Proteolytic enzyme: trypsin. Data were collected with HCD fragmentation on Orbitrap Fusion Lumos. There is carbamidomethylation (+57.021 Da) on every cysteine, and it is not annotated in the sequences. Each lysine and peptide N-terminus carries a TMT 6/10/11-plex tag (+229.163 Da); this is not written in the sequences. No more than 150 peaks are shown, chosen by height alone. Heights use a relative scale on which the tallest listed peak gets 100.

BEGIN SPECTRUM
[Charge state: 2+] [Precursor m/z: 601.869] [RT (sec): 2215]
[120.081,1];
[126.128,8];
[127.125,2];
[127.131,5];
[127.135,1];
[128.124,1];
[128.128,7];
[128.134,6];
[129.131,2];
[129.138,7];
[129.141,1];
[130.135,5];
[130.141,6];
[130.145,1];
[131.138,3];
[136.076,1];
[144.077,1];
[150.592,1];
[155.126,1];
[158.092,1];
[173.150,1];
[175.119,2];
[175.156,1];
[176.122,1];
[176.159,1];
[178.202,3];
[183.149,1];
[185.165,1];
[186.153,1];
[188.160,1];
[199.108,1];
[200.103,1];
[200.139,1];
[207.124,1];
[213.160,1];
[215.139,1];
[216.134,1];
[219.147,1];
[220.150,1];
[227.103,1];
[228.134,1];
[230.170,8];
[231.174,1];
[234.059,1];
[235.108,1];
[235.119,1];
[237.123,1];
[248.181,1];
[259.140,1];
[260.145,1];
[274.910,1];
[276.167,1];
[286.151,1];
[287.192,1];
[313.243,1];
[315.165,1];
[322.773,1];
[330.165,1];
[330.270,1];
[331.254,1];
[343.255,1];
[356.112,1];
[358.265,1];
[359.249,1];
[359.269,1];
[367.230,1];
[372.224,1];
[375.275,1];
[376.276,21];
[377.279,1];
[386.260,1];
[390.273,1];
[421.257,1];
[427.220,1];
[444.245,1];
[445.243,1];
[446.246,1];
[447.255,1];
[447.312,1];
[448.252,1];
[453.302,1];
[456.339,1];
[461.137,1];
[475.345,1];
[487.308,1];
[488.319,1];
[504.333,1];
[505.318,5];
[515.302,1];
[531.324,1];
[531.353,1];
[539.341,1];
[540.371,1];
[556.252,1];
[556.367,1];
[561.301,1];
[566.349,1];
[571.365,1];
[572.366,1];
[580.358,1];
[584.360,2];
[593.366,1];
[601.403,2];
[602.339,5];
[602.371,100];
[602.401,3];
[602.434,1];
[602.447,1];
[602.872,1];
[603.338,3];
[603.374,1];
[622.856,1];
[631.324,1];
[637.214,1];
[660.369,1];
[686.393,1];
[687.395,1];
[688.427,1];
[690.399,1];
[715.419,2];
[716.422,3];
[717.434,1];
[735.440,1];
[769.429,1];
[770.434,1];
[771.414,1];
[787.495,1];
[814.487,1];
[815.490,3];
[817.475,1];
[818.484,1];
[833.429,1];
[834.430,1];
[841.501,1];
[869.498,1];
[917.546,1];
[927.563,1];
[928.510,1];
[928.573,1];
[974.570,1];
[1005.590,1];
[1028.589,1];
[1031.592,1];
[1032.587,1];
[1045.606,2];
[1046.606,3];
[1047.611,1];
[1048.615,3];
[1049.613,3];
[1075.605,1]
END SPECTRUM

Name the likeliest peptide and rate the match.
1. GVTDIVITR - 99%

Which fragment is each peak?
175.119 y1, 276.167 y2, 488.319 y4, 817.475 y7, 287.192 b1, 386.260 b2, 487.308 b3, 715.419 b5, 814.487 b6, 927.563 b7, 158.092 y1-NH3, 259.140 y2-NH3, 372.224 y3-NH3, 358.265 a2, 230.170 tag ion, 126.128 reporter, 127.125 reporter, 127.131 reporter, 127.135 reporter, 128.124 reporter, 128.128 reporter, 128.134 reporter, 129.131 reporter, 129.138 reporter, 129.141 reporter, 130.135 reporter, 130.141 reporter, 130.145 reporter, 131.138 reporter, 176.122 y1 M+1, 231.174 tag ion M+1, 260.145 y2-NH3 M+1, 359.269 a2 M+1

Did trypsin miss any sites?
It has none.